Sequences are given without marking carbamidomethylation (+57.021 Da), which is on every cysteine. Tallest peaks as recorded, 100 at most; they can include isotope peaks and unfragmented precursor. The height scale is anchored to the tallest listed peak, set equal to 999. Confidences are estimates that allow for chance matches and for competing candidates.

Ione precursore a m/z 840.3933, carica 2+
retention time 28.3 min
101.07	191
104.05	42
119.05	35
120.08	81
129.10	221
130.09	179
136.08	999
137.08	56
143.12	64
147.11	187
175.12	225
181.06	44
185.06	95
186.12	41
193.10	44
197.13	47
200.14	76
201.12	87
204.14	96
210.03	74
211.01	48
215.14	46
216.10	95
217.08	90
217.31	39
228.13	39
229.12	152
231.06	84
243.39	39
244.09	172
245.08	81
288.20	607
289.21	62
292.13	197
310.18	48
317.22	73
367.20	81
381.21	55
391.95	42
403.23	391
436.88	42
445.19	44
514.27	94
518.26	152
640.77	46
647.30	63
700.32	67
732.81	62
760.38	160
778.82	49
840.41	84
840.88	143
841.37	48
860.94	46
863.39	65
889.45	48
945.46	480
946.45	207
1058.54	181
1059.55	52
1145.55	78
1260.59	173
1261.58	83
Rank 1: AGYQDSIGQLEN(deam)DLR - near certain
Monoisotopic mass: 1678.7798 Da | Error: -4.6 ppm | Bonds covered: 9 of 14 | From protein: Alpha-internexin (INA, Q16352) | Protein's organism: Homo sapiens | Residues whose order the peaks leave open: A1-Y3, Q4-S6, G8-Q9
Fragment ions: 175.12 is y1 | 288.20 is y2 | 403.23 is y3 | 518.26 is y4 | 647.30 is y5 | 760.38 is y6 | 945.46 is y8 | 1058.54 is y9 | 292.13 is b3 | 101.07 is a2 | 201.12 is internal-SI | 216.10 is internal-QD-CO | 217.08 is internal-EN(deam)-CO | 229.12 is internal-DL | 231.06 is internal-N(deam)D | 244.09 is internal-QD | 245.08 is internal-EN(deam) | 136.08 is immonium Y | 137.08 is immonium Y isotope | 289.21 is y2 isotope | 946.45 is y8 isotope | 1059.55 is y9 isotope

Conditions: The sample was taken from Homo sapiens. The sample: run type: fraction series; material: post-mortem brain tissue; clinical group: dementia; fraction: ERLIC fraction 16. Method used for fragmentation: HCD.